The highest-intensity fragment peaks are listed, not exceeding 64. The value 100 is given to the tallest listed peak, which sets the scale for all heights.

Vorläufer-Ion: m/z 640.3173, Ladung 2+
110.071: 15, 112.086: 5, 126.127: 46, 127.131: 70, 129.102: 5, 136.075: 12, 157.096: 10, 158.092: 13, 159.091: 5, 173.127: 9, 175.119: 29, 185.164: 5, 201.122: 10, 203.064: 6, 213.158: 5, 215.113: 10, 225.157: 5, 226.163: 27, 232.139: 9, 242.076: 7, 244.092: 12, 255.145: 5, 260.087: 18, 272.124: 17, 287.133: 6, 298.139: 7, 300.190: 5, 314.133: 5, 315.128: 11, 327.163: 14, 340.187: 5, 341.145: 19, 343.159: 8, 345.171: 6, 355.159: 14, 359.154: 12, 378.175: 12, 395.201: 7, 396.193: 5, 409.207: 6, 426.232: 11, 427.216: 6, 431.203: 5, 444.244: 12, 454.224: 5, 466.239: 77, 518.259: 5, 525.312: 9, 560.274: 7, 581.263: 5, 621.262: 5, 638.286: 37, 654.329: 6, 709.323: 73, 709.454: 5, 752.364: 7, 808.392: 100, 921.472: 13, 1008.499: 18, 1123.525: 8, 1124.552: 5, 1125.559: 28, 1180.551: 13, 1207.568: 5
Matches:
#1 VGDSIVAGDAYGR, 99%
Chemical formula: C54H86N16O20; Calculated monoisotopic mass: 1278.6204 Da; Precursor mass error: -0.3 ppm; Backbone bonds with an ion: 12 of 12; Source protein: Translation initiation factor IF-2 (infB, A0AA45L416); Position in protein: 738-750; Precursor neutral mass: 1278.620 Da
Explained peaks: y_1 = 175.119; y_2 = 232.139; y_3 = 395.201; y_4 = 466.239; y_5 = 581.263; y_6 = 638.286; y_7 = 709.323; y_8 = 808.392; y_9 = 921.472; y_10 = 1008.499; y_11 = 1123.525; y_12 = 1180.551; b_2 = 157.096; b_3 = 272.124; b_4 = 359.154; y_1-17 = 158.092; y_2-17 = 215.113; y_3-17 = 378.175; y_6-17 = 621.262; b_4-18 = 341.145; b_5-18 = 454.224; a_2 = 129.102; int. SI-28 = 173.127; int. IV-28 = 185.164; int. SI = 201.122; int. DS = 203.064; int. IV = 213.158; int. GDS-18 = 242.076; int. AGD = 244.092; int. GDS = 260.087; int. SIV = 300.190; int. AGDA = 315.128; int. VAGD = 343.159; Imm-R-17 = 112.086; Imm-Y = 136.075

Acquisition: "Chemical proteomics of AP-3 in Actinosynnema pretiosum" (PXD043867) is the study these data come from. The sample is from Actinosynnema pretiosum. Peptides were produced with trypsin as the protease. Recorded with HCD fragmentation (instrument: Orbitrap Fusion Lumos).